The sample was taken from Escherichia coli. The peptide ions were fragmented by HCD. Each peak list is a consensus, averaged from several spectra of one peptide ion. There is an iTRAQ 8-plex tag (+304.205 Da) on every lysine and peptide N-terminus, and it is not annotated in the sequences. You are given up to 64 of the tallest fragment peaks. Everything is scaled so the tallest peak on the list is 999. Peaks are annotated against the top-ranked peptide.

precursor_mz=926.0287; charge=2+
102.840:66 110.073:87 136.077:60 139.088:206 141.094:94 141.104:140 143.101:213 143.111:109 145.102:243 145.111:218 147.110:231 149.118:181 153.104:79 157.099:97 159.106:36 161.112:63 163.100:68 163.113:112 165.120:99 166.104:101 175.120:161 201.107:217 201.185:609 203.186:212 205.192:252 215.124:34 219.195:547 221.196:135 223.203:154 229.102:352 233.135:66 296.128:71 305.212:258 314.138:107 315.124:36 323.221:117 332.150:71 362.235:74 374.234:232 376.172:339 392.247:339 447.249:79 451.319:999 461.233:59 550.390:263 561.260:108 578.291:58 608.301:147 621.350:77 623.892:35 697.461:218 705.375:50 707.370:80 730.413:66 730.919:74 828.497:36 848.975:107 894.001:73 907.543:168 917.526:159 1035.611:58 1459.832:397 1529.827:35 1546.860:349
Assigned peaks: 175.120 (y1 +R), 907.543 (y7), 1035.611 (y8 +Q), 1459.832 (y12), 730.413 (y12²⁺), 392.247 (b1 +S), 1546.860 (b11-NH3), 917.526 (precursor-NH3²⁺), 110.073 (imm. H), 305.212 (cleaved tag), 730.919 (y12²⁺ iso1)
Call: SPQAQQHLQQLLR
Probability correct: 90%
Formula: C73[13C]7H135N26[15N]O23 | Matched intensity: 20% | Bonds covered: 4 of 12 | Protein: Iron-sulfur cluster assembly protein SufD (sufD, P77689) | Species: Escherichia coli | Order taken from the database: P2-Q5, H7-L12